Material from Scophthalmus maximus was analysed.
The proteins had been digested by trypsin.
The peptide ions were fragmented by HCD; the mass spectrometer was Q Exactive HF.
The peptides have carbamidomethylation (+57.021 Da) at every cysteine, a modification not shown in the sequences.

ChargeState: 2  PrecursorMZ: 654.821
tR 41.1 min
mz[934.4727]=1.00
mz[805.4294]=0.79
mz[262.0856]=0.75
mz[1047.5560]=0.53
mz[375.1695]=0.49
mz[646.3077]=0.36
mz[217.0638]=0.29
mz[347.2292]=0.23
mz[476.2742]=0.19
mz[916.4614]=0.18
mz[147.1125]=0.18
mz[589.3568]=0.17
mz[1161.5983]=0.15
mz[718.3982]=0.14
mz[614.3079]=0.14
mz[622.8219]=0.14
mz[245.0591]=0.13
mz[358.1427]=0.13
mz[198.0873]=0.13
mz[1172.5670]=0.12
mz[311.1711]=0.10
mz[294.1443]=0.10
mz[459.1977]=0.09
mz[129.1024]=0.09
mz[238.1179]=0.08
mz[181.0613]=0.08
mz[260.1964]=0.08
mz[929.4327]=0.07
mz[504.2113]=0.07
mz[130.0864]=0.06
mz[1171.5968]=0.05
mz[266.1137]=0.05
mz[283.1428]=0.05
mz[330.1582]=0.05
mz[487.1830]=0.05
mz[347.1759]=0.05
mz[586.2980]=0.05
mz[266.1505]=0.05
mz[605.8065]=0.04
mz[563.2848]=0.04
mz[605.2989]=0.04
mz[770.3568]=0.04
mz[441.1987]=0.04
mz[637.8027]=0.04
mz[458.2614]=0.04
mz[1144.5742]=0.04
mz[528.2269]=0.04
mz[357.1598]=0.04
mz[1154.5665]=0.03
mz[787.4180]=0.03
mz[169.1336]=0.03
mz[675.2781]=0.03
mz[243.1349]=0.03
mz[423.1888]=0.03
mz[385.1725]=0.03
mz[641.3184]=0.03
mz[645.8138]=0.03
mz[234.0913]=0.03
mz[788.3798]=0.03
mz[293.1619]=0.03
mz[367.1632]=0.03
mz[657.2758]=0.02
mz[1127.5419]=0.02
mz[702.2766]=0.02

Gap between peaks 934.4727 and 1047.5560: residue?
The distance between the peaks is 113.0833, which fits the residue mass of leucine or isoleucine (L/I), 113.0841.

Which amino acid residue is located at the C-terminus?
Lysine, symbol K.

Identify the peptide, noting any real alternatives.
1. M(+15.99)NLESEIESLK, probability 99%

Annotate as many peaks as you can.
- y8, 934.4727
- y7, 805.4294
- b2, 262.0856
- y9, 1047.5560
- b3, 375.1695
- parent-NH3^2, 646.3077
- y3, 347.2292
- y4, 476.2742
- y8-H2O, 916.4614
- y1, 147.1125
- y5, 589.3568
- y10, 1161.5983
- y6, 718.3982
- parent-CH4SO^2, 622.8219
- b2-NH3, 245.0591
- b3-NH3, 358.1427
- b2-CH4SO, 198.0873
- b3-CH4SO, 311.1711
- y1-H2O, 129.1024
- y2, 260.1964
- b4, 504.2113
- y1-NH3, 130.0864
- b4-NH3, 487.1830
- a3, 347.1759
- y4-H2O, 458.2614
- y10-NH3, 1144.5742
- b3-H2O, 357.1598
- y7-H2O, 787.4180
- internal LE, 243.1349
- parent-H2O^2, 645.8138
- a2, 234.0913
- b6-H2O, 702.2766

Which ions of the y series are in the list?
y1, y2, y3, y4, y5, y6, y7, y8, y9 and y10.